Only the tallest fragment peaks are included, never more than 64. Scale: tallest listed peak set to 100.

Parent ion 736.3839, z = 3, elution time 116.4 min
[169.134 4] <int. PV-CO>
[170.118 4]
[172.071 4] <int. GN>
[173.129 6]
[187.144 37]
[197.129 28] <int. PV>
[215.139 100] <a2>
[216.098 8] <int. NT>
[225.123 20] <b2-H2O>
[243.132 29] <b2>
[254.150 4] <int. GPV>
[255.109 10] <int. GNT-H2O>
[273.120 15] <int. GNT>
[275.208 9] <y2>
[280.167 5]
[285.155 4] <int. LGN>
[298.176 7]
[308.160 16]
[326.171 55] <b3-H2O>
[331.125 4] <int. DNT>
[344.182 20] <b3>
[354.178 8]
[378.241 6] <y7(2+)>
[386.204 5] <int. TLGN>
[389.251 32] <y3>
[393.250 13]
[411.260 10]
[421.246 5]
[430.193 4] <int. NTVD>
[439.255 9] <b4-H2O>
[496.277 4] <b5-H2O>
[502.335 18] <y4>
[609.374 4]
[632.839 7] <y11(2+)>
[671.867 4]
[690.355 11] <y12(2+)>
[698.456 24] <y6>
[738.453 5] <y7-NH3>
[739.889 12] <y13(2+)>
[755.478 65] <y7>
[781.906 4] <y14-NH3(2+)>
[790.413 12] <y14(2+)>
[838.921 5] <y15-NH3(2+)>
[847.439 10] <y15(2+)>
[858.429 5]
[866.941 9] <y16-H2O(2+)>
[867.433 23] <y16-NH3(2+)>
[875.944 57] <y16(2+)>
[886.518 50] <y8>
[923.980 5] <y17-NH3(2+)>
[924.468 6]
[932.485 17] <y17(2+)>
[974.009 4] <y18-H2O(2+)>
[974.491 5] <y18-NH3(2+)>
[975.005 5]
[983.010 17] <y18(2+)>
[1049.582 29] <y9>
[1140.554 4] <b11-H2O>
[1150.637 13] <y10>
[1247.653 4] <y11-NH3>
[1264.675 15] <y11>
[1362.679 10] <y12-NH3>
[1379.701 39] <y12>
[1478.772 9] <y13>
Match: ELTLGNTVDNTYMGPVINKK
Reliability: 99%
Other contenders: none close
Modified residues: none
Formula: C96H159N25O32S
Explained intensity: 86%
Bonds covered: 16 of 19
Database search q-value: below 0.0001
Measured neutral mass: 2206.130 Da
Order not fixed by the main ion series: E1-L2, P15-V16

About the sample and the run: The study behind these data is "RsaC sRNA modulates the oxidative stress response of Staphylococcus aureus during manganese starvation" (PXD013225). The biological source of the sample is Staphylococcus aureus. The study examines how the atypical small RNA RsaC of Staphylococcus aureus controls the oxidative stress response, manganese import and nutritional immunity. Label-free proteomics compared cytoplasmic proteins of tested strains grown for 6 h in BHI or in manganese-depleted (chelex-treated) BHI with or without added MnCl2. Cytoplasmic protein extracts from cells grown 6 h, trypsin digestion, label-free spectral count nanoLC-MS/MS (TripleTOF 5600 or Q Exactive), in triplicate. Experimental condition: material: cytoplasmic proteins; method: label-free nanoLC-MS/MS. Proteolysis: trypsin.